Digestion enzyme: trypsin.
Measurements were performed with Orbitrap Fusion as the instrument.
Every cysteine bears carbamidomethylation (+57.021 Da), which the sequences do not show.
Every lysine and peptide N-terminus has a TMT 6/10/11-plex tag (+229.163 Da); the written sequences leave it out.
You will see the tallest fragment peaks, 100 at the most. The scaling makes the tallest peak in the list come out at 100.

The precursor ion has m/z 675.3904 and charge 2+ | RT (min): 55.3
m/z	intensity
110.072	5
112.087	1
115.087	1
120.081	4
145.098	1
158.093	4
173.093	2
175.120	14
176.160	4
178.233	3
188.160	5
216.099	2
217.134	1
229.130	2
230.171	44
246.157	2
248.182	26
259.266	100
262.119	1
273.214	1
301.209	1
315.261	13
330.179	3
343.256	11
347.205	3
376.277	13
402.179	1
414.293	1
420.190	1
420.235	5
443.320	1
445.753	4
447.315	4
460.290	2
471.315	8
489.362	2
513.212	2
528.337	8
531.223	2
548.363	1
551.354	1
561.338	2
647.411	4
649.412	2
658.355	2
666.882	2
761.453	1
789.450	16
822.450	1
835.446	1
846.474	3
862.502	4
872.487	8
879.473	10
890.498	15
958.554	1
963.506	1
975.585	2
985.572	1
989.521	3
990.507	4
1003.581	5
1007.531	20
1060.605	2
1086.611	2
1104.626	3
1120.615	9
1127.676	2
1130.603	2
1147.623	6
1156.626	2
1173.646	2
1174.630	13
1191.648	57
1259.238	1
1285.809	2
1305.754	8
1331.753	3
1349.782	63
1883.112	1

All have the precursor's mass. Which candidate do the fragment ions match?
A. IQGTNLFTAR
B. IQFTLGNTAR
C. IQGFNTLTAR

C (IQGFNTLTAR). b and y ions that find a matching peak: 11 for A, 9 for B and 15 for C.

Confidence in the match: almost certain, 99%
Matched peaks: 112.087 R-NH3 immonium, 120.081 F immonium, 158.093 y1-NH3, 175.120 y1, 229.130 y2-NH3, 230.171 intact tag, 246.157 y2, 315.261 a1, 330.179 y3-NH3, 343.256 b1, 347.205 y3, 420.190 int GFNT, 443.320 a2, 460.290 y4, 471.315 b2, 528.337 b3, 561.338 y5, 658.355 y6-NH3, 666.882 precursor-NH3++, 761.453 a5, 789.450 b5, 822.450 y7, 862.502 a6, 872.487 b6-H2O, 879.473 y8, 890.498 b6, 975.585 a7, 985.572 b7-H2O, 989.521 y9-H2O, 990.507 y9-NH3, 1003.581 b7, 1007.531 y9, 1086.611 b8-H2O, 1104.626 b8, 1349.782 precursor